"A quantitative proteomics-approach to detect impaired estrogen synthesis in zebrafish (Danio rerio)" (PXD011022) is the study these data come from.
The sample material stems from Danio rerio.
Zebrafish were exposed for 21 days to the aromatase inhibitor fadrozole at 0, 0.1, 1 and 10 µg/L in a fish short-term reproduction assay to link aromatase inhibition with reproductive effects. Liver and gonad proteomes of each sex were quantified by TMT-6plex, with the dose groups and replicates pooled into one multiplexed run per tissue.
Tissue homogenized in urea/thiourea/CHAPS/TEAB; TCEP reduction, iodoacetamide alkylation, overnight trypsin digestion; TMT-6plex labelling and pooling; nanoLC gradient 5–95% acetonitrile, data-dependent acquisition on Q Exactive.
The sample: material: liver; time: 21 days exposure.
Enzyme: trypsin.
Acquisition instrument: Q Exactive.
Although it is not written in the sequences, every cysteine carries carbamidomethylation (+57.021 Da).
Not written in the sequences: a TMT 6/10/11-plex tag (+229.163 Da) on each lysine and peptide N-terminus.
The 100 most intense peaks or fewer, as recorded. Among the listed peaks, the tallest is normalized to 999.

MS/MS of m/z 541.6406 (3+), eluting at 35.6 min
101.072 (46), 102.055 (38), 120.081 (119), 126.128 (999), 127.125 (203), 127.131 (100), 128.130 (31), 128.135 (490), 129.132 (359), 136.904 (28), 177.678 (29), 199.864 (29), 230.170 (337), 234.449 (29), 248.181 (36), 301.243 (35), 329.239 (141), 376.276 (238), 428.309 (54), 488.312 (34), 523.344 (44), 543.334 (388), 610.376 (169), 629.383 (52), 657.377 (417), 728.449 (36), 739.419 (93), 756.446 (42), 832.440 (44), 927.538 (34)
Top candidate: VVDNVQESFK (prob. 99%)
Share of listed intensity explained: 94% | Backbone bonds with an ion: 9 of 9 | Source protein: Cytochrome P450 2K22 (cyp2k22, A0AC58J0Y3) | Residues: 243-252 | Organism: Danio rerio | Neutral mass: 1621.900 Da
Peak identities:
376.276	y1
523.344	y2
610.376	y3
739.419	y4
329.239	b1
428.309	b2
543.334	b3
657.377	b4
756.446	b5
301.243	a1
629.383	a4
728.449	a5
101.072	Imm-Q
102.055	Imm-E
120.081	Imm-F
230.170	cleaved tag
126.128	reporter
127.125	reporter
127.131	reporter
128.130	reporter
128.135	reporter
129.132	reporter